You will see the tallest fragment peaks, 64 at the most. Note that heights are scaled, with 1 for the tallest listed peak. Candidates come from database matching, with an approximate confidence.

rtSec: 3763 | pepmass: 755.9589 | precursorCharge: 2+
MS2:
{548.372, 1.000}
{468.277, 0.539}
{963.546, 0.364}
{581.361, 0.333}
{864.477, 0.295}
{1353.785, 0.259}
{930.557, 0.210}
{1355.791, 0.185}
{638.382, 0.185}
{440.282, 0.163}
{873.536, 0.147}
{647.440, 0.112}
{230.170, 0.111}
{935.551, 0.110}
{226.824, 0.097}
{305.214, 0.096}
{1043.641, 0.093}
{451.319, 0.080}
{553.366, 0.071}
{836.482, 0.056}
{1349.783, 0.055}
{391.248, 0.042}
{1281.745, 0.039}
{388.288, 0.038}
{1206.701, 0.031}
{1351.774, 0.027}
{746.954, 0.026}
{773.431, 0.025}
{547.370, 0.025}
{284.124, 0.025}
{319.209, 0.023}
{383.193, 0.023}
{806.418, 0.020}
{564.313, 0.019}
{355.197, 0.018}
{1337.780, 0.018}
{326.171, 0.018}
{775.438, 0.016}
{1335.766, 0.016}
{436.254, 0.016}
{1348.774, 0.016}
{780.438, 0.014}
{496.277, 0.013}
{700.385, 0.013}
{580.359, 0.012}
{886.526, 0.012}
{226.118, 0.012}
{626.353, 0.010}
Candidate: (+304.21)-YIGPEVPK(+304.21)
Estimated confidence: probable
Molecular formula: C59[13C]14H117N11[15N]4O18 | Error: -1.3 ppm | Intensity explained: 77% | Order taken from the database: P4-E5
Ions assigned: 548.372 [y2]; 468.277 [b1]; 963.546 [b6]; 581.361 [b2]; 864.477 [b5]; 930.557 [y6]; 638.382 [b3]; 440.282 [a1]; 873.536 [y5]; 647.440 [y3]; 935.551 [a6]; 305.214 [intact tag]; 1043.641 [y7]; 451.319 [y1]; 553.366 [a2]; 836.482 [a5]; 746.954 [prec-H2O(2+)]; 284.124 [internal-GPE]; 383.193 [internal-GPEV]; 326.171 [internal-PEV]

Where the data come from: The biological material was derived from Bdellovibrio bacteriovorus HD100. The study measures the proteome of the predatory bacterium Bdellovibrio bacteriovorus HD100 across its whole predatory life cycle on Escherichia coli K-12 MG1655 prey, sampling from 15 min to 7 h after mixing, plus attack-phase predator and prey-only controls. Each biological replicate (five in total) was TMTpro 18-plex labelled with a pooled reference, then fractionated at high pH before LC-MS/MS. Proteins were subjected to digestion with trypsin. Run on Orbitrap Fusion Lumos.